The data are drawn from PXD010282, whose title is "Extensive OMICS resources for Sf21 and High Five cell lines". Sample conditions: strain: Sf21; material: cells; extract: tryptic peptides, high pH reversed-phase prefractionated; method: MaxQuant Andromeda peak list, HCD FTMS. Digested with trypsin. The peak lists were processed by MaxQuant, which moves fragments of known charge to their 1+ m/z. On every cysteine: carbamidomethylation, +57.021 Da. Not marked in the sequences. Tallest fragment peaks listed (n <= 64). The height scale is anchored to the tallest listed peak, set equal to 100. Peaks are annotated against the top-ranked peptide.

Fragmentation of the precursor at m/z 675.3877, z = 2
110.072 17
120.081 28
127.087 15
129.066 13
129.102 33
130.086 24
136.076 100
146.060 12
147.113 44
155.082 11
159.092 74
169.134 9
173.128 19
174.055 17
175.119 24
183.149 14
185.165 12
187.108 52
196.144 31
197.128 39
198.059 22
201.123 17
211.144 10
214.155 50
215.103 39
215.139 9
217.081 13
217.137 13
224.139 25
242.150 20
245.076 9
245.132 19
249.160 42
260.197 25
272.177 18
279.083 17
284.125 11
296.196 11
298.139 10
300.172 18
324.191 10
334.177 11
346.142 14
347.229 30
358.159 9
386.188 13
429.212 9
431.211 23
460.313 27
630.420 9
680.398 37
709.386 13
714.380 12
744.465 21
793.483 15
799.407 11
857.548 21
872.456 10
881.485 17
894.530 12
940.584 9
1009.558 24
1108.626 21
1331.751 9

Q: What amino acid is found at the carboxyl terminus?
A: Lysine, i.e. K.

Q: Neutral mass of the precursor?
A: Multiplying (m/z − 1.00728) by 2 gives a neutral mass of 1348.761 Da.

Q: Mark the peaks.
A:
- y1, 147.11
- y2, 260.20
- y3, 347.23
- y4, 460.31
- y6, 680.40
- y7, 793.48
- y8, 894.53
- y9, 1009.56
- y10, 1108.63
- b2, 242.15
- y1-H2O, 129.10
- y1-NH3, 130.09
- b2-H2O, 224.14
- b3-NH3, 324.19
- b7-H2O, 709.39
- b8-H2O, 872.46
- a2, 214.16
- LGY internal, 334.18
- imm(Y), 136.08

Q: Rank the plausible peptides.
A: QLVDTLGYLSLK
How sure: 99%

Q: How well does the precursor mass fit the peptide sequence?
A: Using the theoretical m/z of 675.3874, one obtains an error of +0.5 ppm.

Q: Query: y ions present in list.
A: y1, y2, y3, y4, y6, y7, y8, y9 and y10.

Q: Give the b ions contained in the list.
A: b2.

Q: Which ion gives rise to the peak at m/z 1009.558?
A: You are looking at y9 at m/z 1009.558, which corresponds to the last 9 residues (DTLGYLSLK), charge 1+.